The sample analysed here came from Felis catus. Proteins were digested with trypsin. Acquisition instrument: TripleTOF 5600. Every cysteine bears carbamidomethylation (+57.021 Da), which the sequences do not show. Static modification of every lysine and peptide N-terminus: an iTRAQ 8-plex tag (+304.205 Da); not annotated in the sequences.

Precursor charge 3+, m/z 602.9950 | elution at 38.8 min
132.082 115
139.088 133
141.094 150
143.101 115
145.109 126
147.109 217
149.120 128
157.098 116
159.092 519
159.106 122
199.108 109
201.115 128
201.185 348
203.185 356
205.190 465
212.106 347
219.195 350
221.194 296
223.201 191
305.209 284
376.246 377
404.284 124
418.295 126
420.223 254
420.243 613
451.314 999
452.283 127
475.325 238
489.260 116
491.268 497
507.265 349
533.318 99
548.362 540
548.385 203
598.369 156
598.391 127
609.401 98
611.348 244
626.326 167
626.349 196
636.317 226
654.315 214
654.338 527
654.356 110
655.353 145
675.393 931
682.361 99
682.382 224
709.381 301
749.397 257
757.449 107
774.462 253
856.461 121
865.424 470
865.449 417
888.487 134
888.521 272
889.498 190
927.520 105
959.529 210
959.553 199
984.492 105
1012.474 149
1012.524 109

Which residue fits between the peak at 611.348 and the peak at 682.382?
A difference of 71.034 is observed; it matches alanine (A), residue mass 71.037.

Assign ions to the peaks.
- 451.314: y1 +K
- 611.348: y2 +C
- 682.382: y3 +A
- 420.243: b1 +D
- 507.265: b2 +S
- 654.338: b3 +F
- 865.424: b5 +PN
- 1012.524: b6 +F
- 489.260: b2-H2O
- 626.349: a3
- 305.209: tag ion

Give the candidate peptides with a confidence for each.
1) DSFPNFLACK - very strong, 99%

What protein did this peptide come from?
NADH dehydrogenase [ubiquinone] 1 beta subcomplex subunit 7 (NDUFB7, A0ABI8AS26), residues 72 to 81.